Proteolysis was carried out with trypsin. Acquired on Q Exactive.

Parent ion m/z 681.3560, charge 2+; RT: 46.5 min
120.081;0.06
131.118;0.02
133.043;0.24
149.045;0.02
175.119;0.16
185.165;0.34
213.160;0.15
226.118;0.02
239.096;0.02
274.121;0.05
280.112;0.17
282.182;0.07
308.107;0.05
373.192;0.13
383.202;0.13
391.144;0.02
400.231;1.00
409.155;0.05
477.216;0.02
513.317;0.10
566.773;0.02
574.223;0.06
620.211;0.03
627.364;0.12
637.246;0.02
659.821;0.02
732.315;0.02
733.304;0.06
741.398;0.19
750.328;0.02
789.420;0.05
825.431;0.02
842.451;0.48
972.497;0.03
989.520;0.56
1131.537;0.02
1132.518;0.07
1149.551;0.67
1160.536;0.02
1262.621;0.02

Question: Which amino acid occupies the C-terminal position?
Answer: The residue is arginine (R).

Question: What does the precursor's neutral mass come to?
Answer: 1360.697 Da, obtained as 2 × (m/z − 1.00728).

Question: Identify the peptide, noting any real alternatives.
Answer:
1) VLC[+57.0215]FTNNIPQR | 99%

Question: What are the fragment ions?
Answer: immonium F 120.081; immonium C(cam) 133.043; y1 175.119; a2 185.165; b2 213.160; int PQ 226.118; int LC[+57.0215] 274.121; int C[+57.0215]F-CO 280.112; int C[+57.0215]F 308.107; b3 373.192; y3-NH3 383.202; int C[+57.0215]FT-H2O 391.144; y3 400.231; int C[+57.0215]FT 409.155; y4 513.317; y5 627.364; y6 741.398; y7-NH3 825.431; y7 842.451; y8-NH3 972.497; y8 989.520; y9-H2O 1131.537; y9-NH3 1132.518; y9 1149.551

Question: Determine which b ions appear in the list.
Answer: b2 and b3.